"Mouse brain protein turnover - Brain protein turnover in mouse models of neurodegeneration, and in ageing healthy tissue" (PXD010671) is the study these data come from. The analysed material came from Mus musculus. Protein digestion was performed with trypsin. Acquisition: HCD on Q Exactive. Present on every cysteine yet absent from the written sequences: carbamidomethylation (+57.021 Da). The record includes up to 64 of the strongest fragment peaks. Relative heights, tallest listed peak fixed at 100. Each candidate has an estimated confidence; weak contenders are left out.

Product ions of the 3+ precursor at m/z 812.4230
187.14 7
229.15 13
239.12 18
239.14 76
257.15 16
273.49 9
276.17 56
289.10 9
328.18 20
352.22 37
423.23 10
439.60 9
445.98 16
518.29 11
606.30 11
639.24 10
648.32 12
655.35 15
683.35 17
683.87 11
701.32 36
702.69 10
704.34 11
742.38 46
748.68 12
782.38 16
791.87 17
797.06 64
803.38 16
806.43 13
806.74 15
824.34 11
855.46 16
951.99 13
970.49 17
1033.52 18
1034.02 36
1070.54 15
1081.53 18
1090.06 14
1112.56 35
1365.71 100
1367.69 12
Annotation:
y13 1365.71
b2-18 239.14
y2 276.17
y6 742.38
b3-18 352.22
y19(2+) isotope 1034.02
y10 1112.56
y5(2+) 328.18
y20-17(2+) 1081.53
y19(2+) 1033.52
y8 970.49
y13(2+) 683.35
y7 855.46
b2 257.15
y5 655.35
b9 1070.54
prec-17(3+) 806.74
y20(2+) 1090.06
a2 229.15
y18(2+) 951.99
prec-18(3+) 806.43
b5 648.32
y4 518.29
Call: (+42.01)-LTLYDIAHTPGVAADLSHIETR
Assignment confidence: probable, 90%
PTMs: acetylation on the N-terminus; Elemental formula: C108H171N29O35; Theoretical neutral mass: 2434.2492 Da; Precursor mass error: -0.8 ppm; Bond coverage: 12 of 21; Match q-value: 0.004; Protein match: Malate dehydrogenase, mitochondrial (Mdh2, P08249); Protein positions: 53-74; Protein's organism: Mus musculus